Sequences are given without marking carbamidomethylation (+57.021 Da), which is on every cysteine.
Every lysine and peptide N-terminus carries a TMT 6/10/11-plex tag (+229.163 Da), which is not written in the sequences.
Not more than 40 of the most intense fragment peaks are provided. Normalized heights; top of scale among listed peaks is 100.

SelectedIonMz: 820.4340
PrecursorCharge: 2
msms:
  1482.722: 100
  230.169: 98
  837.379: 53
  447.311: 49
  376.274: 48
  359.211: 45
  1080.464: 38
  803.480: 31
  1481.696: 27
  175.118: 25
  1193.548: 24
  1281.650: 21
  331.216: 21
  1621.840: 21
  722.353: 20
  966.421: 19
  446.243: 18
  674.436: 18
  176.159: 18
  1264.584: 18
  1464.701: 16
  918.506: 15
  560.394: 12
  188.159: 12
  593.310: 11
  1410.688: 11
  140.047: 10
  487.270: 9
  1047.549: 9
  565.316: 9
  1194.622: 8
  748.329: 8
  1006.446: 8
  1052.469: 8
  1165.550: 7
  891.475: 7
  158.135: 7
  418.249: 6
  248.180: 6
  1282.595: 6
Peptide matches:
1. ESFEDENIAK	99%
Mods: only the fixed ones
Monoisotopic mass: 1638.8507 Da
Precursor error: +1.7 ppm
Backbone bonds with an ion: 9 of 9
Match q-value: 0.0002
Organism: Nematostella vectensis
Measured neutral mass: 1638.853 Da
Peaks accounted for: 230.17 intact tag, 331.22 a1, 359.21 b1, 376.27 y1, 418.25 a2, 446.24 b2, 447.31 y2, 560.39 y3, 565.32 a3, 593.31 b3, 674.44 y4, 722.35 b4, 803.48 y5, 837.38 b5, 918.51 y6, 966.42 b6, 1047.55 y7, 1052.47 a7, 1080.46 b7, 1165.55 a8, 1193.55 b8, 1194.62 y8, 1264.58 b9, 1281.65 y9

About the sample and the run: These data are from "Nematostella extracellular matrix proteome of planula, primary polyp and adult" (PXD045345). Derived from Nematostella vectensis. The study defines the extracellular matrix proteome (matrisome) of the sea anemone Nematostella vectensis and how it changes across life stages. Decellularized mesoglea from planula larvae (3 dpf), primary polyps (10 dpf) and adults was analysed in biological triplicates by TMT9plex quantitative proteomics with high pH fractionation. Experimental condition: material: decellularized mesoglea (extracellular matrix). The protease used was trypsin. Acquired on Q Exactive.